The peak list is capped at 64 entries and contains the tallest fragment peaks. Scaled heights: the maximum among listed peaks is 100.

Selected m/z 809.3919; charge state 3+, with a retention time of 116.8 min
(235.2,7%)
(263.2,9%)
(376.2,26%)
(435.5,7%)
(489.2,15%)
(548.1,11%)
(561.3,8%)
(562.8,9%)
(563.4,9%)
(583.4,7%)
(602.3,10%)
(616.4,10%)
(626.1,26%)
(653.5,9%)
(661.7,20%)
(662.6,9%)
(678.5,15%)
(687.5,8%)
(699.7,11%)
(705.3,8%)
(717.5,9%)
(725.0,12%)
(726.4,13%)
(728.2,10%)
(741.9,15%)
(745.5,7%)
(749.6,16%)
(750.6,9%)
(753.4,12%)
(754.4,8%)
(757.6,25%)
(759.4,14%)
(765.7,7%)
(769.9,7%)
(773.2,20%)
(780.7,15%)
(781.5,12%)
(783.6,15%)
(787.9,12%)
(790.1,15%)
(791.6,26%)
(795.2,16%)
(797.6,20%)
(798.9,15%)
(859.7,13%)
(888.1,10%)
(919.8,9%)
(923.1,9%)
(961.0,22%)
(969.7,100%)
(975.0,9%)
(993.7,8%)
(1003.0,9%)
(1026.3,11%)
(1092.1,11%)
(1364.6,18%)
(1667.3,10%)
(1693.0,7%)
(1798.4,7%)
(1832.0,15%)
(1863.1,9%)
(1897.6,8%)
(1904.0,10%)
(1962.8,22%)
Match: DFLLPFLEEPMDTEADLQFR
Assignment confidence: 90%
Other candidates: -
PTMs: none; Monoisotopic mass: 2425.1512 Da; From protein: 26S proteasome non-ATPase regulatory subunit 3 (PSMD3, O43242)
Matched peaks: 235.2 (a2); 263.2 (b2); 376.2 (b3); 489.2 (b4); 548.1 (y9²⁺); 563.4 (y4); 661.7 (y11²⁺); 678.5 (y5); 705.3 (a6); 717.5 (y12-H2O²⁺); 726.4 (y12²⁺); 749.6 (y6); 750.6 (y6 13C); 765.7 (b13-H2O²⁺); 969.7 (y16²⁺); 1026.3 (y17²⁺)

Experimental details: The biological source of the sample is Homo sapiens. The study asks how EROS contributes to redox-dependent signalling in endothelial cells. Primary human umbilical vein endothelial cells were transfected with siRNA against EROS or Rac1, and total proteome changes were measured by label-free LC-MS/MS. Recorded for this sample: strain: HUVEC; material: cells. The proteins had been digested by trypsin. Acquisition details: instrument LTQ Orbitrap Elite, fragmentation CID. Fragment m/z values are accurate only to about 0.5.